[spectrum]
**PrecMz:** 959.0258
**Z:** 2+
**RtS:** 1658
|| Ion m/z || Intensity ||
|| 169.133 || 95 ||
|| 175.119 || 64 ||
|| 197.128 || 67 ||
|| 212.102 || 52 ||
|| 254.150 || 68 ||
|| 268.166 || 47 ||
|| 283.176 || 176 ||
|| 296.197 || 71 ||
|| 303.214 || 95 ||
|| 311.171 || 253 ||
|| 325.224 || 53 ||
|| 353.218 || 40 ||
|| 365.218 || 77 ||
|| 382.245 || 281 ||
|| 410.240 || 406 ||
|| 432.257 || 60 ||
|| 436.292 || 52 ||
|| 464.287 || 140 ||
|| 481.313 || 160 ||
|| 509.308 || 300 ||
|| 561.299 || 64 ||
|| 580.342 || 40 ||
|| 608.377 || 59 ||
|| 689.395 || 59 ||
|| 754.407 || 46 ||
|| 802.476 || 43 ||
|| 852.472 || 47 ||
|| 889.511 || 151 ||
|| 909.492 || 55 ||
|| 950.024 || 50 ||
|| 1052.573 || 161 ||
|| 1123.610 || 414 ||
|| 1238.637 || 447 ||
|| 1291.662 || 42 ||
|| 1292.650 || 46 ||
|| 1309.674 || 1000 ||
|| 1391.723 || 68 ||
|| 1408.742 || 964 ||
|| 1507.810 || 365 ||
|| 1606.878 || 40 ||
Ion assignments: y1 +R 175.119, y2 +K 303.214, y3 +E 432.257, y4 +E 561.299, y5 +K 689.395, y6 +L 802.476, y7 +S 889.511, y8 +Y 1052.573, y9 +A 1123.610, y10 +D 1238.637, y11 +A 1309.674, y12 +V 1408.742, y13 +V 1507.810, y13++ 754.407, y14 +V 1606.878, y15++ +P 852.472, y17++ +GG 909.492, b4 311.171, b5 +V 410.240, b6 +V 509.308, b7 +V 608.377, y11-H2O 1291.662, y11-NH3 1292.650, y12-NH3 1391.723, a4 283.176, a5 382.245, a6 481.313, p-H2O++ 950.024, internal PV-CO 169.133, internal PV 197.128, internal GGP 212.102, internal GPV 254.150, internal PVV 296.197, internal GPVV 353.218
ID: VGGPVVVADAYSLKEEKR (confidence 0.99)
Modifications: none; Chemical formula: C85H141N23O27; Theoretical neutral mass: 1916.0367 Da; Precursor mass error: +0.2 ppm; Matched intensity: 94%; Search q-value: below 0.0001; Protein match: PKD domain containing protein (Fjoh_1410, A5FK25); Residues the ladder does not order: none

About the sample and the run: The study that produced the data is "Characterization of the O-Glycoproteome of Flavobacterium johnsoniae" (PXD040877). The biological material was derived from Flavobacterium johnsoniae UW101. Recorded for this sample: strain: UW101; extract: SDS-PAGE gel bands, trypsin digest. Proteolysis: trypsin. MS used: Orbitrap Fusion Lumos.